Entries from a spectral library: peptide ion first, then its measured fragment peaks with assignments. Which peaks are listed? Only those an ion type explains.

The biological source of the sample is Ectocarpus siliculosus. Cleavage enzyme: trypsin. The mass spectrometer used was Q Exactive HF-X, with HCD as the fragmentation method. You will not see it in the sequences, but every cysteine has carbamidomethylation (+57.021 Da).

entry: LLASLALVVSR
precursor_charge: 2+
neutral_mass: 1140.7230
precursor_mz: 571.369
mz_array: [86.097, 157.133, 159.077, 173.129, 175.119, 185.129, 185.164, 199.180, 201.124, 213.161, 227.175, 254.150, 262.151, 272.161, 298.213, 343.198, 361.219, 367.230, 385.246, 460.287, 573.371, 644.408, 757.493, 844.525, 897.545, 915.561, 1028.642]
intensity_array: [1000, 63, 49, 42, 157, 81, 42, 780, 66, 30, 485, 84, 34, 85, 88, 38, 57, 78, 75, 117, 181, 343, 125, 281, 34, 591, 34]
annotation: ["Imm-L/I", "LA-CO internal", "AS internal", "SL-CO internal", "y1", "LA internal", "LV-CO internal", "a2", "SL internal", "LV internal", "b2", "LAS-H2O internal", "y2", "LAS internal", "b3", "ASLA internal", "y3", "b4-H2O", "b4", "y4", "y5", "y6", "y7", "y8", "y9-H2O", "y9", "y10"]
Confidence: near certain

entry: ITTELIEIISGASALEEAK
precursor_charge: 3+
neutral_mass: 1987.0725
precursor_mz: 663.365
mz_array: [145.061, 147.114, 159.077, 187.145, 197.129, 199.181, 201.124, 215.140, 218.149, 227.177, 243.135, 298.177, 329.182, 344.182, 347.191, 356.218, 427.218, 445.231, 457.263, 476.235, 540.300, 558.316, 586.307, 589.320, 660.356, 671.398, 747.386, 782.432, 800.443, 818.423, 875.446, 895.506, 944.471, 962.481, 1075.565]
intensity_array: [82, 163, 79, 199, 99, 269, 160, 223, 147, 249, 182, 77, 128, 159, 112, 126, 72, 204, 136, 147, 140, 314, 95, 252, 249, 217, 478, 190, 544, 203, 539, 107, 104, 1000, 210]
annotation: ["SG internal", "y1", "AS internal", "a2", "b2-H2O", "LI-CO internal", "y2-NH3", "b2", "y2", "LI internal", "EL internal", "b3-H2O", "y3-H2O", "TEL internal", "y3", "ELI internal", "b4-H2O", "b4", "TELI internal", "y4", "b5-H2O", "b5", "y12-NH3++", "y5", "y6", "b6", "y7", "b7-H2O", "b7", "y8", "y9", "b8-H2O", "y10-H2O", "y10", "y11"]
Confidence: near certain

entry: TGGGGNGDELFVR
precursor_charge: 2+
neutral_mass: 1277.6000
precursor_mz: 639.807
mz_array: [120.081, 131.082, 158.093, 159.077, 172.072, 175.119, 216.098, 274.187, 421.257, 534.341, 663.380, 778.407, 835.432, 949.471, 1006.492, 1063.518]
intensity_array: [91, 664, 98, 1000, 94, 521, 157, 127, 209, 128, 155, 88, 360, 238, 89, 119]
annotation: ["Imm-F", "a2", "y1-NH3", "b2", "GGG internal", "y1", "b3", "y2", "y3", "y4", "y5", "y6", "y7", "y8", "y9", "y10"]
Confidence: near certain

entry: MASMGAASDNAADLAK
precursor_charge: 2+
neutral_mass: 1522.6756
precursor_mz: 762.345
mz_array: [129.103, 130.086, 143.082, 147.113, 159.077, 175.090, 189.070, 191.085, 203.085, 218.150, 219.080, 260.107, 262.122, 272.106, 276.102, 290.117, 331.234, 347.139, 446.261, 460.170, 517.298, 531.203, 549.218, 588.335, 617.791, 702.380, 817.404, 904.438, 975.474, 1046.513, 1103.532, 1234.568, 1321.607]
intensity_array: [112, 76, 190, 194, 71, 417, 73, 190, 488, 212, 114, 132, 74, 507, 231, 837, 173, 179, 206, 104, 161, 102, 73, 104, 62, 198, 234, 761, 846, 355, 1000, 222, 203]
annotation: ["y1-H2O", "y1-NH3", "AA internal", "y1", "AS internal", "a2", "MG internal", "SM-CO internal", "b2", "y2", "SM internal", "MGA internal", "a3", "b3-H2O", "SMG internal", "b3", "y3", "ASMG internal", "y4", "b5-H2O", "y5", "b6-H2O", "b6", "y6", "y13++", "y7", "y8", "y9", "y10", "y11", "y12", "y13", "y14"]
Confidence: near certain